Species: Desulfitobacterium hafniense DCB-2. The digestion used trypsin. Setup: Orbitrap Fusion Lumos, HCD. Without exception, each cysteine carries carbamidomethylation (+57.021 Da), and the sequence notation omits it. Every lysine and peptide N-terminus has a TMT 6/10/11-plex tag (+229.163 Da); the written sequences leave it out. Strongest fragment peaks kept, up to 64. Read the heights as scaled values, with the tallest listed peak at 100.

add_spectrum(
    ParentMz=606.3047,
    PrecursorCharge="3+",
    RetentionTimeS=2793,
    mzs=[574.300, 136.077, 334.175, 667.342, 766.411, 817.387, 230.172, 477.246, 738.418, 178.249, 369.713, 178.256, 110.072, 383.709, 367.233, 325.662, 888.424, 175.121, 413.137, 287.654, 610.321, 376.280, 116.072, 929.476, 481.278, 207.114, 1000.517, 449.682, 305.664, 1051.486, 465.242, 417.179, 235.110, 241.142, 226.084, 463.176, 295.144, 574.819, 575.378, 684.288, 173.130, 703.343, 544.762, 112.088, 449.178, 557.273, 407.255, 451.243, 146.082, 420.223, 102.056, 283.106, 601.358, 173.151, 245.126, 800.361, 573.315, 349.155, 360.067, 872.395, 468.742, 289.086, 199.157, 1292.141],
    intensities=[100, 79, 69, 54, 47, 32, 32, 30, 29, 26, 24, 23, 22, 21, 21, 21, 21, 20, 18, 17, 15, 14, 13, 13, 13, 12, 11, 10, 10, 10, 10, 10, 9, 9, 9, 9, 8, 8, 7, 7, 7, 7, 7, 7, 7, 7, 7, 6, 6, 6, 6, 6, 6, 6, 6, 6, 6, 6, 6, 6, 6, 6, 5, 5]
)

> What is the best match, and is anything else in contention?
HNEGVYANEPGGTSR
How sure: very strong

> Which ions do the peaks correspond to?
574.300 -> y6, 136.077 -> imm(Y), 334.175 -> b4^2, 667.342 -> b4, 766.411 -> b5, 817.387 -> y8, 230.172 -> cleaved tag, 477.246 -> y5, 738.418 -> a5, 110.072 -> imm(H), 383.709 -> b5^2, 367.233 -> b1, 325.662 -> b4-NH3^2, 888.424 -> y9, 175.121 -> y1, 287.654 -> y6^2, 610.321 -> b3, 929.476 -> b6, 481.278 -> b2, 207.114 -> internal YA-CO, 1000.517 -> b7, 305.664 -> b3^2, 1051.486 -> y10, 465.242 -> b6^2, 235.110 -> internal YA, 241.142 -> b2^2, 703.343 -> y7, 112.088 -> imm(R-NH3), 557.273 -> y6-NH3, 420.223 -> y4, 102.056 -> imm(E), 245.126 -> y2-NH3, 800.361 -> y8-NH3, 349.155 -> internal YAN

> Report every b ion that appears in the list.
b1, b2, b3, b4, b5, b6 and b7.

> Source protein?
Prepilin-type N-terminal cleavage/methylation domain-containing protein (Dhaf_3551, B8FQA8), residues 82 to 96.

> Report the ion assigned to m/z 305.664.
The m/z 305.664 peak is b3^2, meaning the first 3 residues (HNE), charge 2+.